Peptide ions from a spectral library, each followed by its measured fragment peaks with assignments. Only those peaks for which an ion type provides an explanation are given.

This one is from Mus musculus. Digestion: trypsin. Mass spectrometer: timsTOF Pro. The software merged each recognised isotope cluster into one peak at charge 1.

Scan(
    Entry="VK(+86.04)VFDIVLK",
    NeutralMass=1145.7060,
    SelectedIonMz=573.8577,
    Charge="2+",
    ms2=[
    (286.212,4,"a(2)"),
    (314.206,7,"b(2)"),
    (413.272,3,"b(3)"),
    (472.348,9,"y(4)"),
    (565.358,2,"prec-NH3(2+)"),
    (587.378,3,"y(5)"),
    (734.446,10,"y(6)"),
    (833.511,64,"y(7)"),
    (1047.648,17,"y(8)"),
    (1146.713,100,"prec")
]
)
Match probability: 90%